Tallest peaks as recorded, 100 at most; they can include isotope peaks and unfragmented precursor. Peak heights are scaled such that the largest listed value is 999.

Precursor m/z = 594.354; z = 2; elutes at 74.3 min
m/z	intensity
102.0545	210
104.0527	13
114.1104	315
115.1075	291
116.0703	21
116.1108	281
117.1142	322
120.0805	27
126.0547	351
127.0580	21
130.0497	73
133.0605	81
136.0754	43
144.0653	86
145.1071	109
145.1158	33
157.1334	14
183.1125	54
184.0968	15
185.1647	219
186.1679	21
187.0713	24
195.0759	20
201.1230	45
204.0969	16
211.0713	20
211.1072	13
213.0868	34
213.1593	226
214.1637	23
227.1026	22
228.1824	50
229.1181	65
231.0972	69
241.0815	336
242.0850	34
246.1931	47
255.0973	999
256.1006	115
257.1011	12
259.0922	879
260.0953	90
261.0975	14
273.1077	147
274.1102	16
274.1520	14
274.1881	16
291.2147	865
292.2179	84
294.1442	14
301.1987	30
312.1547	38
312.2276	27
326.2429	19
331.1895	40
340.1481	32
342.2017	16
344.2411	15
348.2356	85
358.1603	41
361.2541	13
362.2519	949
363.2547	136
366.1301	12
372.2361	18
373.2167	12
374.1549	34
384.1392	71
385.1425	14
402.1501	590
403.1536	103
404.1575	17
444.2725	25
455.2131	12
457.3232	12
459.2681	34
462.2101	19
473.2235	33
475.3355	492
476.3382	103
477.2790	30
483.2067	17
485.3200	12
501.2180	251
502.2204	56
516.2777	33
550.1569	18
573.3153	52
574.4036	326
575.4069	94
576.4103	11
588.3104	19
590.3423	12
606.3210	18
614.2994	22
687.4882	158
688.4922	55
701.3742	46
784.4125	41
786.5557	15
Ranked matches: {"(+42.01)-TEEVIVIAK(+144.10)": "99%"}
Share of listed intensity explained: 85%
Bonds covered: 8 of 8
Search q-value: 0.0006
Source protein: Cytoplasmic protein NCK2 (NCK2, O43639)
Location: 2-10
Measured neutral mass: 1186.693 Da
Annotation: 102.05 immonium E | 114.11 tag reporter | 115.11 tag reporter | 116.11 tag reporter | 117.11 tag reporter | 144.07 b1 | 185.16 internal VI-CO | 186.17 internal VI-CO M+1 | 201.12 internal EV-CO | 211.11 internal EV-H2O | 213.16 internal VI | 214.16 internal VI M+1 | 229.12 internal EV | 231.10 internal EE-CO | 241.08 internal EE-H2O | 242.09 internal EE-H2O M+1 | 255.10 b2-H2O | 256.10 b2-H2O M+1 | 257.10 b2-H2O M+2 | 259.09 internal EE | 260.10 internal EE M+1 | 261.10 internal EE M+2 | 273.11 b2 | 274.11 b2 M+1 | 274.19 y1-NH3 | 291.21 y1 | 292.22 y1 M+1 | 312.23 internal VIV | 326.24 internal IVI | 340.15 internal EEV-H2O | 342.20 internal EVI | 344.24 y2-H2O | 358.16 internal EEV | 362.25 y2 | 363.25 y2 M+1 | 374.15 a3 | 384.14 b3-H2O | 385.14 b3-H2O M+1 | 402.15 b3 | 403.15 b3 M+1 | 404.16 b3 M+2 | 457.32 y3-H2O | 473.22 a4 | 475.34 y3 | 476.34 y3 M+1 | 483.21 b4-H2O | 501.22 b4 | 502.22 b4 M+1 | 574.40 y4 | 575.41 y4 M+1 | 576.41 y4 M+2 | 614.30 b5 | 687.49 y5 | 688.49 y5 M+1 | 786.56 y6

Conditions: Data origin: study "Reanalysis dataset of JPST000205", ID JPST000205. Taxonomy: Homo sapiens. The sample: strain: HCT116; material: cells; health: colorectal cancer; itraq mix: metastatic clone (116, 117) vs non-metastatic parent clone (114, 115). Digestion enzyme: trypsin. Data were collected on LTQ Orbitrap Velos.